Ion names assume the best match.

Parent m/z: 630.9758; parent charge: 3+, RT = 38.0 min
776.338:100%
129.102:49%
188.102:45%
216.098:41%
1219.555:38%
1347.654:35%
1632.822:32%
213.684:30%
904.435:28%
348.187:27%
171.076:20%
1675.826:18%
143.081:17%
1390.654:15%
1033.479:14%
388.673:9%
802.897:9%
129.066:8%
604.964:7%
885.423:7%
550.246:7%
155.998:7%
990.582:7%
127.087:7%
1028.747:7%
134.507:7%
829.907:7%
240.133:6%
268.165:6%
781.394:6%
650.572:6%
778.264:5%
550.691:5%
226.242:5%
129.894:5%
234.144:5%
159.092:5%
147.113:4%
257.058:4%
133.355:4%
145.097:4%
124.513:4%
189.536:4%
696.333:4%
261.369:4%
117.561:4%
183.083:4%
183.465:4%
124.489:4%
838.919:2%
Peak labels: 129.102 y1-H2O, 147.113 y1, 159.092 W immonium, 188.102 a2, 216.098 b2, 234.144 y2, 348.187 y4, 388.673 y8++, 550.246 y6, 776.338 y8, 802.897 y14++, 829.907 y15-NH3++, 904.435 y9, 1033.479 y10, 1219.555 y11, 1390.654 y12, 1675.826 y15
Peptide matches:
#1 NTATIK[Carbamyl]WEKPESDGGSK, 0.90
Molecular formula: C80H127N23O30
Mass error: -3.4 ppm
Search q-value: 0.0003
From protein: Titin (Ttn, A2ASS6)
Protein positions: 27099-27115
Neutral mass: 1889.906 Da
Order taken from the database: N1-T2, T4-I5, P10-E11, S12-D13

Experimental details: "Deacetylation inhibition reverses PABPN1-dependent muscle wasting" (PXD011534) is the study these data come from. This one is from Mus musculus. The study asks how reduced PABPN1 levels cause muscle wasting by comparing proteome and acetylome of mouse muscles expressing shRNA against PABPN1 with control muscles. Acetylated peptides were enriched with anti-acetyl-lysine beads and analysed alongside total proteomes. The proteins underwent trypsin digestion. Analysis was carried out on Q Exactive.